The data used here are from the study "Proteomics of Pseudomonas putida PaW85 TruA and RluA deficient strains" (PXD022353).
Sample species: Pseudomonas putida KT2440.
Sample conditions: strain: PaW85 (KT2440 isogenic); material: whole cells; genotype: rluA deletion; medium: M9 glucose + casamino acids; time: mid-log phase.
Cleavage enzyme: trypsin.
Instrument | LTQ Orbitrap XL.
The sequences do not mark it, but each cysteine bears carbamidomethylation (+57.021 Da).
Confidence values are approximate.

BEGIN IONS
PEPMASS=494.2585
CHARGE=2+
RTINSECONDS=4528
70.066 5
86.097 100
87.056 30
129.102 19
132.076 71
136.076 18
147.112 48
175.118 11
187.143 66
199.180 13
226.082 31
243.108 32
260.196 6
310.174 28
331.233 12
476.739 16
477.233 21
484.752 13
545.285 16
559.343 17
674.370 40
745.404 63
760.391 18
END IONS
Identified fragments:
- 86.097: imm. L/I
- 87.056: a1
- 129.102: y1-H2O
- 147.112: y1
- 226.082: b2-NH3
- 243.108: b2
- 260.196: y2
- 331.233: y3
- 559.343: y5
- 674.370: y6
- 745.404: y7
Candidate: NQADLDALK 0.50; or NQADIDALK 0.50
Mass alone cannot separate the I and L versions.
Neutral mass: 986.502 Da